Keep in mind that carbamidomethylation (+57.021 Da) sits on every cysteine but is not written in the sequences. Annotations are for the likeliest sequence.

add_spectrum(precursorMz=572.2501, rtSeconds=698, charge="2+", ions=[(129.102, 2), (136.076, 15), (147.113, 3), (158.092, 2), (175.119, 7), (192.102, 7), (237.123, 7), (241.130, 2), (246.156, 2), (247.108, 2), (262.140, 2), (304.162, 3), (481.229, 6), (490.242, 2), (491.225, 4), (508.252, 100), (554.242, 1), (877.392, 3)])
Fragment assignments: 175.119 y1, 304.162 y2, 158.092 y1-NH3
Candidates: {"ETIEDHDER": 0.90}
Modifications: none; Formula: C45H70N14O21; Calculated mass: 1142.4840 Da; Precursor mass error: +1.4 ppm; Backbone bonds with an ion: 2 of 8; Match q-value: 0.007; Precursor neutral mass: 1142.486 Da; Residues whose order the peaks leave open: E1-D7

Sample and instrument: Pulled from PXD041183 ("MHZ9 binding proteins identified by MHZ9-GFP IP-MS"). The sample under study is from Oryza sativa. The peptides come from proteins digested with trypsin. The mass spectrometer used for acquisition was Q Exactive.